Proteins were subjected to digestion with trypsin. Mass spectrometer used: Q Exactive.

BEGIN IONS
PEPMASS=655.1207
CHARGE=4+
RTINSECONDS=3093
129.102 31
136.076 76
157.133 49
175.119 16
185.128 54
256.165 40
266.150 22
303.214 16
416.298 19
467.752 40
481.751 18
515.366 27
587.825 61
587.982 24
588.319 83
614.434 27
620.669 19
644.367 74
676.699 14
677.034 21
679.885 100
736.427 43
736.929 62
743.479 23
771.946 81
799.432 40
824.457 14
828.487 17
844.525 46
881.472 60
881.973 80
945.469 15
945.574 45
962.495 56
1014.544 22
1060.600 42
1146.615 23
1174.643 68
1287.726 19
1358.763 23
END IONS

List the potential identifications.
* VTKVAENGYIAIALNDTTEVVIKR (0.99)

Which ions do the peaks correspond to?
136.08 immonium Y
157.13 int(IA-CO)
175.12 y1
185.13 int(IA)
256.17 int(AIA)
303.21 y2
416.30 y3
481.75 b9++
515.37 y4
587.83 y10++
614.43 y5
644.37 y11++
679.89 y12++
736.43 y13++
736.93 y13++ isotope
743.48 y6
771.95 y14++
799.43 b8
828.49 y15++
844.53 y7
945.47 b9-NH3
945.57 y8
962.50 b9
1060.60 y9
1146.62 b11
1174.64 y10
1287.73 y11
1358.76 y12